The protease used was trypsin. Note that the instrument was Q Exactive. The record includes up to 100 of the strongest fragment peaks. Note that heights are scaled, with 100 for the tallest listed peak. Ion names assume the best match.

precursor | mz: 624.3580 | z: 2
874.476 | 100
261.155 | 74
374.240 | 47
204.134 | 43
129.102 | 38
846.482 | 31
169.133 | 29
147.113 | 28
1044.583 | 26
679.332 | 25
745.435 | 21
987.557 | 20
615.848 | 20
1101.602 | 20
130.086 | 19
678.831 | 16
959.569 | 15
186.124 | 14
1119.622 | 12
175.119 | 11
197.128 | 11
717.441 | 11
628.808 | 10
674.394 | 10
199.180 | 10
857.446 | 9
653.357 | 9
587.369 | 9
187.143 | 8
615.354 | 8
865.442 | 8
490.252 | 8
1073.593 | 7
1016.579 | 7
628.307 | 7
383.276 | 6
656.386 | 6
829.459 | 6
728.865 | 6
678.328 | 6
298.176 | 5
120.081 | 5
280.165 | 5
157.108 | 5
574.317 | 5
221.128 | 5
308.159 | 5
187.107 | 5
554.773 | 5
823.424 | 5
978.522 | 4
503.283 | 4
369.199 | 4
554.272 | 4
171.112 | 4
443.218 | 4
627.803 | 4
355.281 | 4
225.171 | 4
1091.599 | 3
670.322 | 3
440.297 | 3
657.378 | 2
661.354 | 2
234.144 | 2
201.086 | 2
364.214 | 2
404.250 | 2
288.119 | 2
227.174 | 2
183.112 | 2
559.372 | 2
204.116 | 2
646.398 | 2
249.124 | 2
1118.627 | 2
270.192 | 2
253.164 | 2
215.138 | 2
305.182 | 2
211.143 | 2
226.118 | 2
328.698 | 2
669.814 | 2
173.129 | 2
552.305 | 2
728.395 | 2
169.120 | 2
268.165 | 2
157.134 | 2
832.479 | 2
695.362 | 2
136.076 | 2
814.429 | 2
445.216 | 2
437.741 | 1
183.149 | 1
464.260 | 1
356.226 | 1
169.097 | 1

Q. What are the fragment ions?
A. 147.113 (y1 +K); 204.134 (y2 +G); 261.155 (y3 +G); 374.240 (y4 +L); 503.283 (y5 +E); 574.317 (y6 +A); 661.354 (y7 +S); 865.442 (y9 +GF); 978.522 (y10 +I); 1091.599 (y11 +L); 270.192 (b2 +RL); 383.276 (b3 +I); 440.297 (b4 +G); 587.369 (b5 +F); 674.394 (b6 +S); 745.435 (b7 +A); 874.476 (b8 +E); 437.741 (b8++); 987.557 (b9 +L); 1044.583 (b10 +G); 1101.602 (b11 +G); 129.102 (y1-H2O); 130.086 (y1-NH3); 186.124 (y2-H2O); 187.107 (y2-NH3); 356.226 (y4-H2O); 1073.593 (y11-H2O); 253.164 (b2-NH3); 656.386 (b6-H2O); 328.698 (b6-H2O++); 364.214 (b7-H2O++); 857.446 (b8-NH3); 355.281 (a3); 559.372 (a5); 646.398 (a6); 717.441 (a7); 846.482 (a8); 959.569 (a9); 1016.579 (a10); 615.354 (parent-H2O++); 615.848 (parent-NH3++); 171.112 (int IG); 199.180 (int LI-CO); 201.086 (int AE); 227.174 (int LI); 288.119 (int SAE); 120.081 (immonium F); 657.378 (b6-H2O M+1)

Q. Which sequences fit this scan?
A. RLIGFSAELGGK
Posterior probability: 99%

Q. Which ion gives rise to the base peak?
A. Peak m/z 874.476 -> b8: the first 8 residues (RLIGFSAE), charge 1+.